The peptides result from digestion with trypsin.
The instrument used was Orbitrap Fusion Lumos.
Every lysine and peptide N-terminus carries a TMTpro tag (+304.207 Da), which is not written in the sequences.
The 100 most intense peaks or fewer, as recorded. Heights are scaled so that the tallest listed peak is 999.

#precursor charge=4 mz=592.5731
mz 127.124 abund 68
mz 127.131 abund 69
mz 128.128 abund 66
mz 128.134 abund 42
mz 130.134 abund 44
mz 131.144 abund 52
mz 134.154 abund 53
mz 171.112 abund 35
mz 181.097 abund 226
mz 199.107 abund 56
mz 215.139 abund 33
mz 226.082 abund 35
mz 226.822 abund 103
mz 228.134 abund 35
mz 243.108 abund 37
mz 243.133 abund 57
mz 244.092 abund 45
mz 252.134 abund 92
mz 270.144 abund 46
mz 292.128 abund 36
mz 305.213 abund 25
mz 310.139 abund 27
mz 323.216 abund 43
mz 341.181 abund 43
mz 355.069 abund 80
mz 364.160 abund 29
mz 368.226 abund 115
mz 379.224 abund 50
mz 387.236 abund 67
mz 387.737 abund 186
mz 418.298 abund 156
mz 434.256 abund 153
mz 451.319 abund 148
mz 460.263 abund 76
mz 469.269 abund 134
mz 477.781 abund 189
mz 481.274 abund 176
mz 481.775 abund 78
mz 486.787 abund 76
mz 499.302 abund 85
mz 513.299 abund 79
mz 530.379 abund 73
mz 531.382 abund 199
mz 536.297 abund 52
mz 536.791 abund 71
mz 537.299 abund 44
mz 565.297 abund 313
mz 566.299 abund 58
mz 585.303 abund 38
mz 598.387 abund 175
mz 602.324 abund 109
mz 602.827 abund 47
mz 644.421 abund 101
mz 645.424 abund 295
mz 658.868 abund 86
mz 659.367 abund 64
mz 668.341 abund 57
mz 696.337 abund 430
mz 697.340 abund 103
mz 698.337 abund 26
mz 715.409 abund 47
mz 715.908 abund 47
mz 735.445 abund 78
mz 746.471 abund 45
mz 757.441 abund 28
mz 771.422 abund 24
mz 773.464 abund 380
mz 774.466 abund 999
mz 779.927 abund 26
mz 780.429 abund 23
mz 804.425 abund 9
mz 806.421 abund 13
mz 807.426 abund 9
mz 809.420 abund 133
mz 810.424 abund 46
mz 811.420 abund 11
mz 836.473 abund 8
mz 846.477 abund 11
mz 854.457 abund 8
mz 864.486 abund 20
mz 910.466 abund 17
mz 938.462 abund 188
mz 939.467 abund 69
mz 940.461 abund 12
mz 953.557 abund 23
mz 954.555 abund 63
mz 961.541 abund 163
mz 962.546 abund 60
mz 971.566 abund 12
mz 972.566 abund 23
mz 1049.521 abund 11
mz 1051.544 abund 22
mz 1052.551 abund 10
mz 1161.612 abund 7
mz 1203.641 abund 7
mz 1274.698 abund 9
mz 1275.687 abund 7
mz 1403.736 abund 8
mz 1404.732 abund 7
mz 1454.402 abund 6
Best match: EMMLELINQPEHFK (confidence 99%)
Formula: C94[13C]14H173N21[15N]4O29S2
Intensity explained: 45%
Backbone bonds with an ion: 12 of 13
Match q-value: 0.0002
Stretches of unproven order: N8-Q9
Matched peaks:
* 127.124 = reporter
* 127.131 = reporter
* 128.128 = reporter
* 128.134 = reporter
* 130.134 = reporter
* 131.144 = reporter
* 134.154 = reporter
* 305.213 = intact tag
* 364.160 = int PEH
* 368.226 = y3 2+
* 434.256 = b1
* 451.319 = y1
* 481.274 = y5 2+
* 481.775 = y5 2+ M+1
* 536.297 = y6-H2O 2+
* 536.791 = y6-NH3 2+
* 565.297 = b2
* 566.299 = b2 M+1
* 598.387 = y2
* 602.324 = y7 2+
* 602.827 = y7 2+ M+1
* 658.868 = y8 2+
* 659.367 = y8 2+ M+1
* 668.341 = a3
* 696.337 = b3
* 697.340 = b3 M+1
* 698.337 = b3 M+2
* 715.409 = y9 2+
* 715.908 = y9 2+ M+1
* 735.445 = y3
* 771.422 = y10-NH3 2+
* 779.927 = y10 2+
* 780.429 = y10 2+ M+1
* 809.420 = b4
* 810.424 = b4 M+1
* 836.473 = y11 2+
* 846.477 = y4-H2O
* 864.486 = y4
* 910.466 = a5
* 938.462 = b5
* 939.467 = b5 M+1
* 961.541 = y5
* 962.546 = y5 M+1
* 1051.544 = b6
* 1052.551 = b6 M+1
* 1203.641 = y7